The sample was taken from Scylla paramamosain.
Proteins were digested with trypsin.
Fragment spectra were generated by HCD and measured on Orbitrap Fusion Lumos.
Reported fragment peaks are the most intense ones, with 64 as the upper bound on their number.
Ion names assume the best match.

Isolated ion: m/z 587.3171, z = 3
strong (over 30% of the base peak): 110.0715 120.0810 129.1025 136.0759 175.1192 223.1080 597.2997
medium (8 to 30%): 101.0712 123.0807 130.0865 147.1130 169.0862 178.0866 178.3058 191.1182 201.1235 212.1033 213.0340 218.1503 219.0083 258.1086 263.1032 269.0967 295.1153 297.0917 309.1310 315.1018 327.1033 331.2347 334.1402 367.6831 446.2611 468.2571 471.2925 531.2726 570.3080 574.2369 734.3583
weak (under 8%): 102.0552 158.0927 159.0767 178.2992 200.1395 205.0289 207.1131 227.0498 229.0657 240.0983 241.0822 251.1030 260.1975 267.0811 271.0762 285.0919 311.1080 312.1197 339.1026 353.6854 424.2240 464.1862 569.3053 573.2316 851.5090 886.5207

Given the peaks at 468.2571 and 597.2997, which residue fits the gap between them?
The difference is 129.0426, which corresponds to glutamate (E), residue mass 129.0426.

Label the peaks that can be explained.
y1 at 147.1130; y2 at 260.1975; y4 at 471.2925; b4 at 468.2571; b5 at 597.2997; b6 at 734.3583; b6²⁺ at 367.6831; b7²⁺ at 424.2240; b9²⁺ at 531.2726; y1-H2O at 129.1025; y1-NH3 at 130.0865; b2-NH3²⁺ at 120.0810; a5 at 569.3053; immonium E at 102.0552; immonium H at 110.0715

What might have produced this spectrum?
#1 RVPDEHIVDEVPNIK, high

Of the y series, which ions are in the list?
y1, y2 and y4.

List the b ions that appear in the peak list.
b4, b5, b6, b7 and b9.

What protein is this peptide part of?
Cryptocyanin (O3P69_003805, A0AAW0UDB6), residues 646 to 660; it is shared, with other genes numbering 7.

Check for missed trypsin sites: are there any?
1, after R1.